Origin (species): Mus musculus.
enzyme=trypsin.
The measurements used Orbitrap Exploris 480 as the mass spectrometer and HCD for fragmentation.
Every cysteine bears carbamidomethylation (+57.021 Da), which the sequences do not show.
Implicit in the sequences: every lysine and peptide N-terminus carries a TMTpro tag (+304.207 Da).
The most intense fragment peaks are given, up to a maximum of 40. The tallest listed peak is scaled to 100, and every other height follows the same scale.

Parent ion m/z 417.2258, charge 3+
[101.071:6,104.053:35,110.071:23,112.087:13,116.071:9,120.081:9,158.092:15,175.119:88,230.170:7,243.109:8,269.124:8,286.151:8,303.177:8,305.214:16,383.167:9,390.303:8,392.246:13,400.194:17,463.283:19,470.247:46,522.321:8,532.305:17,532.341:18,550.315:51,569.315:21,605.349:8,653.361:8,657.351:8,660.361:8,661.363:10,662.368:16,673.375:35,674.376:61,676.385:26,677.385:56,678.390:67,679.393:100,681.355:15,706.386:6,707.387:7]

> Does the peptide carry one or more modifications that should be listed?
No, nothing to report.

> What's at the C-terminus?
Arginine, symbol R.

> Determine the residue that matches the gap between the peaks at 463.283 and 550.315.
The two peaks differ by 87.032; this matches serine (S), residue mass 87.032.

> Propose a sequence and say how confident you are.
SASMVGTHR
Confidence: 99%

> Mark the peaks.
y1 = 175.119, b3 = 550.315, y4 = 470.247, imm(M) = 104.053, imm(H) = 110.071, y5 = 569.315, b2 = 463.283, b3-H2O = 532.305, tag ion = 305.214, y1-NH3 = 158.092, b4 = 681.355, imm(R-NH3) = 112.087, b1 = 392.246, a3 = 522.321, a4 = 653.361